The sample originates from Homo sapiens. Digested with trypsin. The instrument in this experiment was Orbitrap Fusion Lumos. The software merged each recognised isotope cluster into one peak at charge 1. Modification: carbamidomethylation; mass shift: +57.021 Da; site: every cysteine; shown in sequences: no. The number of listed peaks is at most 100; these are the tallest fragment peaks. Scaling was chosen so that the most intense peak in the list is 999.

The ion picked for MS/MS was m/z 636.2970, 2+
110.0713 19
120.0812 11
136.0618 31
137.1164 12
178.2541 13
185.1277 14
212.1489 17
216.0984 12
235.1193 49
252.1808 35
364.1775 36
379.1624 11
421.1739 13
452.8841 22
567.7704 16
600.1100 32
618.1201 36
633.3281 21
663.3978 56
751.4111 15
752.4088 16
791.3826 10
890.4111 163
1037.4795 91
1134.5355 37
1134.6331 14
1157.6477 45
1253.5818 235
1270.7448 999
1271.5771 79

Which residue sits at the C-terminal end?
R, arginine.

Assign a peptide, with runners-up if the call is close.
HPFPCPTSYR[Label:13C(6)15N(4)]
Confidence: secure
Could also be: none

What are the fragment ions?
- y7, 890.4111
- y8, 1037.4795
- b2, 235.1193
- y9, 1134.5355
- b3-H2O, 364.1775
- y5, 633.3281
- immonium H, 110.0713
- y9^2, 567.7704
- y1, 185.1277
- immonium F, 120.0812

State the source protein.
NADPH--cytochrome P450 reductase (POR, P16435), residues 359 to 368.

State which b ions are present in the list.
b2.

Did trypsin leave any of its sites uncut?
Zero missed sites.